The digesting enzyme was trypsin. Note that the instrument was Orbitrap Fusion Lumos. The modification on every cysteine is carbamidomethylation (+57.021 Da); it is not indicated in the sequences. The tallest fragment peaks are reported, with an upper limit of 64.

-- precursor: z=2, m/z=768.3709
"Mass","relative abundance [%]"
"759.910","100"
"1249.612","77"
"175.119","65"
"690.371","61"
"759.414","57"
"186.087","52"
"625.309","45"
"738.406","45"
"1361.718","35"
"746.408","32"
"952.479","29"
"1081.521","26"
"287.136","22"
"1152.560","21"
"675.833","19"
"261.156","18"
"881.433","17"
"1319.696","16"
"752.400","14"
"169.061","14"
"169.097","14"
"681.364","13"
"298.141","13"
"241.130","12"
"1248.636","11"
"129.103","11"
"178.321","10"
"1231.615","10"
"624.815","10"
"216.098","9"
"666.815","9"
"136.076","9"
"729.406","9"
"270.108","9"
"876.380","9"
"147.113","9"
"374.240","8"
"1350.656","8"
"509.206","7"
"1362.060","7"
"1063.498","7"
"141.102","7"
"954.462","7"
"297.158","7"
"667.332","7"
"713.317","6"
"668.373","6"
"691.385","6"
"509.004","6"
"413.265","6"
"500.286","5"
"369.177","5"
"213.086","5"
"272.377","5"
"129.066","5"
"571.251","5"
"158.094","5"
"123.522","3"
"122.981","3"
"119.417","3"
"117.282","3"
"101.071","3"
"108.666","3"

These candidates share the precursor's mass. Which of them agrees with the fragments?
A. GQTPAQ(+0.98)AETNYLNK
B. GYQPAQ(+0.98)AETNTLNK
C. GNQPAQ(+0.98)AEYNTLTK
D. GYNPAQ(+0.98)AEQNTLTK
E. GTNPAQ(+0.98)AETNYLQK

A: GQTPAQ(+0.98)AETNYLNK.

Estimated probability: 99%
Peak labels:
  101.071 imm(Q)
  129.103 y1-18
  136.076 imm(Y)
  147.113 y1
  158.094 a2
  169.061 b2-17
  186.087 b2
  261.156 y2
  270.108 b3-17
  287.136 b3
  298.141 internal-PAQ(+0.98)
  369.177 internal-PAQ(+0.98)A
  374.240 y3
  625.309 y11(2+)
  675.833 y12(2+)
  752.400 y6
  881.433 y7
  952.479 y8
  1063.498 y9-18
  1081.521 y9
  1152.560 y10
  1249.612 y11
  1350.656 y12